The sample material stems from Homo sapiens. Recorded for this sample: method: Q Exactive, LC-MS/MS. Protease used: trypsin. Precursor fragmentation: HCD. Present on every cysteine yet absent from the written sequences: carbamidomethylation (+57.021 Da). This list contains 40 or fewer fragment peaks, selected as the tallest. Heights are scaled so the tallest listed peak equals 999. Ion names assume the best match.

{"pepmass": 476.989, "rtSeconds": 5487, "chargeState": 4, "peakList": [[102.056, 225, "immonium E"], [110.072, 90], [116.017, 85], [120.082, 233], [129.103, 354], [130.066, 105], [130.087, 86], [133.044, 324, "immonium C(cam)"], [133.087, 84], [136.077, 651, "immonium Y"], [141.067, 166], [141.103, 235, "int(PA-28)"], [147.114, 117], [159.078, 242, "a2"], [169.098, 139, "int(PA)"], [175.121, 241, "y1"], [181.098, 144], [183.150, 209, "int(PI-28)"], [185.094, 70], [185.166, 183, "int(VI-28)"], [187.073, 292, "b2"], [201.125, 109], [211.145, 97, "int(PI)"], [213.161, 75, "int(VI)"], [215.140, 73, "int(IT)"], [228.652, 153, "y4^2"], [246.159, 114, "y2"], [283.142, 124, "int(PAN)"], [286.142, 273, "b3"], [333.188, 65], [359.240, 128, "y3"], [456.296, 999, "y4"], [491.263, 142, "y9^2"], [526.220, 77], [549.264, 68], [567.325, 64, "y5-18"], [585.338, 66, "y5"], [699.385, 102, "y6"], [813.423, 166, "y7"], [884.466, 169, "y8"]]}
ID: GEVITTYCPANNEPIAR, confident, 99%
Modifications: only the fixed ones; Elemental formula: C81H129N23O28S; Cleavages seen: 11 of 16; Protein match: Alpha-aminoadipic semialdehyde dehydrogenase (ALDH7A1, P49419); Position in protein: 63-79; Protein's organism: Homo sapiens; Precursor neutral mass: 1903.927 Da; Stretches of unproven order: G1-E2, I4-C8